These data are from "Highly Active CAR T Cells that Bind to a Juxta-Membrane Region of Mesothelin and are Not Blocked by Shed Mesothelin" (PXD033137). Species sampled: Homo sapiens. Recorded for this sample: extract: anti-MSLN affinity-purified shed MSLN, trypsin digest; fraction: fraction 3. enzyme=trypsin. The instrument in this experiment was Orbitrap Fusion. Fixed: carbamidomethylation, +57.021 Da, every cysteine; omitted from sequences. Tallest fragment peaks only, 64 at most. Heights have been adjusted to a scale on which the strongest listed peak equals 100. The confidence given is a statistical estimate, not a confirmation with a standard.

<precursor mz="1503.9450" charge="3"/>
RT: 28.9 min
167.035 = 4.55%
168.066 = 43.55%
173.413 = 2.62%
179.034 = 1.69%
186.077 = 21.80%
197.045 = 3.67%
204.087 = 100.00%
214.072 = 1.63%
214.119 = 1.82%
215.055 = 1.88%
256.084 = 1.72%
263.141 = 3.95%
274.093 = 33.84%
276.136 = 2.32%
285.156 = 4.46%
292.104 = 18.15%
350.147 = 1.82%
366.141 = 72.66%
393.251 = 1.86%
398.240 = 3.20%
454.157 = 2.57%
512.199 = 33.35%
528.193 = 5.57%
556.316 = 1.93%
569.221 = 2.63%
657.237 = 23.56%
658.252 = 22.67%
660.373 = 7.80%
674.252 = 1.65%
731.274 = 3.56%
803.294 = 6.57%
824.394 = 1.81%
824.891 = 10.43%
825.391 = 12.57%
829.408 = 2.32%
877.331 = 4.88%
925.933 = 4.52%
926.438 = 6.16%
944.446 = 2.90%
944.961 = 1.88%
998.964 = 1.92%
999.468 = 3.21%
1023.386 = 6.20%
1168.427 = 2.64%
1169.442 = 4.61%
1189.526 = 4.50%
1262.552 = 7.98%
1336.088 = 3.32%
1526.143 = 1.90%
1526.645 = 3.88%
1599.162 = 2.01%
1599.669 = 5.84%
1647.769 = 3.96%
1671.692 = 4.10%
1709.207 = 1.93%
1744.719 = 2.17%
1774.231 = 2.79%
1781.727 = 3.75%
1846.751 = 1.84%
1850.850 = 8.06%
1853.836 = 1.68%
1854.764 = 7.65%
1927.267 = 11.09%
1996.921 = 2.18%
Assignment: LAFQNMNGSEYFVK with an N-glycan of about 2862 Da, composition not settled (strong)
Peak identities: {"HexNAc-2H2O oxonium": 168.066, "HexNAc-H2O oxonium": 186.077, "HexNAc oxonium": 204.087, "NeuAc-H2O oxonium": 274.093, "FQ internal": 276.136, "NeuAc oxonium": 292.104, "HexHexNAc oxonium": 366.141, "y3": 393.251, "HexHexNAcFuc oxonium": 512.199, "Hex2HexNAc oxonium": 528.193, "y4": 556.316, "HexHexNAcNeuAc oxonium": 657.237, "Y0(2+)": 824.394, "y7": 829.408, "Y1(2+)": 925.933, "y8-NH3": 926.438, "Y1+Fuc(2+)": 998.964, "Y1+Fuc(2+) M+1": 999.468, "Y4(2+)": 1189.526, "Y0": 1647.769, "Y1": 1850.850, "Y1+Fuc": 1996.921}